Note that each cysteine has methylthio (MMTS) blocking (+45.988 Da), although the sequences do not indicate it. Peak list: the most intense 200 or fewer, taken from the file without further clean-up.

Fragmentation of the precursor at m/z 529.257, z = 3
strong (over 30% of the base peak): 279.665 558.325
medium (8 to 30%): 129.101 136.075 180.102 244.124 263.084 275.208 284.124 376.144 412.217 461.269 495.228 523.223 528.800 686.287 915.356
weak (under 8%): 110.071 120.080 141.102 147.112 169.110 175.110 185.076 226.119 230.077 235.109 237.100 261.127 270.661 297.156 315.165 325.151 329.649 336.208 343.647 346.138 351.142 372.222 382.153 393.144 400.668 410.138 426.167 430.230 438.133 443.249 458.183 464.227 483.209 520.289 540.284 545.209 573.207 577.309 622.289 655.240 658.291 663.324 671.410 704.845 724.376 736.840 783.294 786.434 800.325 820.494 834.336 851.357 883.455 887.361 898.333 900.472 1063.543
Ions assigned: y1 at 147.112, y2 at 275.208, y4 at 461.269, y5 at 558.325, y5^2 at 279.665, y6 at 671.410, y6^2 at 336.208, y7 at 786.434, y8 at 900.472, y9 at 1063.543, y11^2 at 663.324, y12^2 at 736.840, b2 at 261.127, b4 at 523.223, b5 at 686.287, b6 at 800.325, b7 at 915.356, y1-H2O at 129.101, y3-H2O at 372.222, y5-H2O^2 at 270.661, y8-NH3 at 883.455, y12-CH4SO^2 at 704.845, b5-CH4SO at 622.289, b6-NH3 at 783.294, b7-CH4SO at 851.357, b7-NH3 at 898.333, a4 at 495.228, a5 at 658.291, a7 at 887.361, int. ND at 230.077, int. PAD at 284.124, int. ADK at 315.165, int. M[Oxidation]DF at 410.138, int. PADK at 412.217, int. DFY at 426.167, immonium F at 120.080, immonium Y at 136.075
Assignment: IM[Oxidation]DFYNDLPADKK, 99%
PTMs: oxidation on M2; Chemical formula: C71H108N16O23S; Theoretical neutral mass: 1584.7494 Da; Intensity explained: 74%; Cleavages seen: 10 of 12; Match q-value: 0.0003

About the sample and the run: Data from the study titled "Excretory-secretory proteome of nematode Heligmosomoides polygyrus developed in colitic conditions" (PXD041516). Taxonomy: Heligmosomoides polygyrus bakeri. Sample details: material: excretory-secretory products; time: L4 stage (6 days post infection). Cleaved with trypsin. The peptides were measured on LTQ Orbitrap Elite.